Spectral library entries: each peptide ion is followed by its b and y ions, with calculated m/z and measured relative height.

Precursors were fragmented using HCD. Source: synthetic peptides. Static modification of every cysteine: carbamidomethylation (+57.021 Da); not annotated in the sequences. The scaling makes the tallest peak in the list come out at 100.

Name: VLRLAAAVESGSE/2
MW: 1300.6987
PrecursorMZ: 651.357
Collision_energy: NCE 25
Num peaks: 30
148.060 52 y1
213.160 3 b2
235.092 81 y2
292.114 31 y3
348.232 4 b7++
369.261 8 b3
379.146 60 y4
397.766 16 b8++
462.287 29 b9++
482.345 5 b4
505.803 15 b10++
508.189 50 y5
534.314 9 b11++
553.382 22 b5
577.830 23 b12++
601.822 1 y12++
607.257 19 y6
624.419 24 b6
678.294 8 y7
695.456 49 b7
749.331 6 y8
794.525 100 b8
820.368 1 y9
923.567 87 b9
933.452 2 y10
1010.599 36 b10
1067.621 41 b11
1089.553 4 y11
1154.653 13 b12
1202.638 1 y12

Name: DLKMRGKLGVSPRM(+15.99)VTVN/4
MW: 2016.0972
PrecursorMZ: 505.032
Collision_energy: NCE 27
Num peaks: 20
133.061 75 y1
229.118 1 b2
232.129 5 y2
333.177 1 y3
415.239 2 b7++
471.781 2 b8++
480.282 1 b13+++
500.292 1 b9++
529.294 2 b14+++
549.826 2 b10++
562.316 19 b15+++
593.342 2 b11++
595.999 100 b16+++
597.003 13 y16+++
629.022 54 b17+++
634.697 1 y17+++
829.471 1 b7
842.971 1 b15++
893.495 18 b16++
895.000 2 y16++

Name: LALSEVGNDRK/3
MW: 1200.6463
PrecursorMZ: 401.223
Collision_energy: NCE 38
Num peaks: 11
147.113 17 y1
185.128 47 b2
295.156 9 y5++
303.214 32 y2
344.690 14 y6++
418.241 8 y3
532.284 8 y4
589.305 100 y5
688.374 58 y6
817.416 19 y7
904.448 54 y8

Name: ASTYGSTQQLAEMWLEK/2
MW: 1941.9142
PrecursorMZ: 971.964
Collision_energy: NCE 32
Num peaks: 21
147.113 47 y1
159.076 8 b2
260.124 15 b3
276.155 87 y2
389.239 80 y3
480.209 9 b5
567.241 4 b6
575.319 100 y4
706.359 75 y5
796.347 4 b8
835.402 59 y6
906.439 100 y7
924.406 8 b9
1019.523 74 y8
1037.490 5 b10
1147.582 39 y9
1275.640 29 y10
1376.688 42 y11
1463.720 33 y12
1520.741 59 y13
1683.805 11 y14

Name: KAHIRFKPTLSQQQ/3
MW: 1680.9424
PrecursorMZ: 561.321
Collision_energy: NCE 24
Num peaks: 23
147.076 75 y1
200.139 3 b2
275.135 13 y2
303.695 1 b5++
337.198 2 b3
377.230 1 b6++
403.194 1 y3
441.277 5 b7++
450.282 1 b4
490.226 2 y4
540.327 4 b9++
596.869 15 b10++
606.383 1 b5
616.841 1 y10++
640.385 15 b11++
673.383 2 y11++
704.415 62 b12++
741.912 7 y12++
753.452 1 b6
768.444 100 b13++
777.431 12 y13++
801.410 2 y7
881.547 1 b7

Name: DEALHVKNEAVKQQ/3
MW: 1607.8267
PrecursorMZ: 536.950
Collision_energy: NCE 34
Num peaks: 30
147.076 13 y1
245.077 100 b2
275.135 18 y2
316.114 49 b3
397.214 1 b7++
403.230 28 y3
429.198 4 b4
454.235 4 b8++
472.762 6 y8++
502.298 18 y4
518.757 6 b9++
522.296 9 y9++
554.275 12 b10++
566.257 22 b5
573.336 16 y5
590.825 28 y10++
603.809 7 b11++
647.367 12 y11++
665.325 17 b6
667.857 2 b12++
682.886 23 y12++
702.378 6 y6
731.886 6 b13++
793.420 7 b7
816.421 7 y7
944.516 6 y8
1036.506 1 b9
1043.584 5 y9
1107.543 3 b10
1206.611 4 b11

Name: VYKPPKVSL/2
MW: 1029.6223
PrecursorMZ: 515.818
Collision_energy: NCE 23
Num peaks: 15
132.102 2 y1
219.134 10 y2
263.139 15 b2
318.202 2 y3
384.753 34 y7++
391.234 7 b3
406.755 4 b7++
450.271 5 b8++
466.284 10 y8++
543.350 4 y5
640.403 100 y6
713.434 2 b6
768.498 28 y7
812.503 7 b7
931.561 5 y8